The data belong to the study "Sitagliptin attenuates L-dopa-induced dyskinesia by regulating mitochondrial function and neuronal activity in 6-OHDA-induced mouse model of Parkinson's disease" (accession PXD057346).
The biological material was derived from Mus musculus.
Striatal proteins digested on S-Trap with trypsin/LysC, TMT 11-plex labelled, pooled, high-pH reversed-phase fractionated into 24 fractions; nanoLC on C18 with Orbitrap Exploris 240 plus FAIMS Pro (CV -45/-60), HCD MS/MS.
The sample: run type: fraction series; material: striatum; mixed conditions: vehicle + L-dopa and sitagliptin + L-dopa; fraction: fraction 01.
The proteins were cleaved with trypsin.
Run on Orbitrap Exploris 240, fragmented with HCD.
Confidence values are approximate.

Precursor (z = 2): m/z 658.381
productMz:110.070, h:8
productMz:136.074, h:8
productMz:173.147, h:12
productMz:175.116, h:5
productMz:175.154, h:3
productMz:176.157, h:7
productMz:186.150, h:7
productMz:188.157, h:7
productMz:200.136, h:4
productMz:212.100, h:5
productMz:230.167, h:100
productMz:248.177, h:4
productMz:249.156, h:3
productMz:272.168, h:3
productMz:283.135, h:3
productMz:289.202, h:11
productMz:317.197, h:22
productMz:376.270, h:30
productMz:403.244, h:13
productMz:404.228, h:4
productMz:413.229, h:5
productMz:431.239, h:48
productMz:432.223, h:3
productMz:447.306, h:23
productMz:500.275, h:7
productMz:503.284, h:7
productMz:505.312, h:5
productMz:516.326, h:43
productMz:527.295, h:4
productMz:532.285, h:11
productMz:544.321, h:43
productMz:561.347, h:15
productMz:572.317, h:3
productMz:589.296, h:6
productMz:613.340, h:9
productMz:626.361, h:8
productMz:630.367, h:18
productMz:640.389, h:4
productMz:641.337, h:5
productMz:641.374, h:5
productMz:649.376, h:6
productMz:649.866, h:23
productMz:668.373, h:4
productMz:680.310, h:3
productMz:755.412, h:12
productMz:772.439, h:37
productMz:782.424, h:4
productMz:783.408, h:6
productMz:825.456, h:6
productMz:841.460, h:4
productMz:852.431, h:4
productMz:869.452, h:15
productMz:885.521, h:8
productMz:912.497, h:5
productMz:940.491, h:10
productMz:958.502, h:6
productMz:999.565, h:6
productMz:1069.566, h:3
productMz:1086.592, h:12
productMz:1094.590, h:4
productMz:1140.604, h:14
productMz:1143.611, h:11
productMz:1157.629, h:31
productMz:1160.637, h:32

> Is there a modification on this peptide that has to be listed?
Yes, it bears a TMT 6/10/11-plex tag on the N-terminus and a TMT 6/10/11-plex tag on K8.

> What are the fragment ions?
y1: 376.270
y2: 447.306
y3: 561.347
y5: 772.439
y6: 885.521
y7: 999.565
b1: 317.197
b2: 431.239
b3: 544.321
b5: 755.412
b6: 869.452
b7: 940.491
y4-18: 640.389
y4-17: 641.374
b2-18: 413.229
b3-17: 527.295
b4-17: 641.337
b6-17: 852.431
a1: 289.202
a2: 403.244
a3: 516.326
a6: 841.460
a7: 912.497
precursor-18^2: 649.376
precursor-17^2: 649.866
int(NP): 212.100
int(PNA): 283.135
whole tag: 230.167

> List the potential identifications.
* [TMT6plex]-SNLNPNAK[TMT6plex] (0.98)

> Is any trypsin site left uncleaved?
Missed cleavages: none.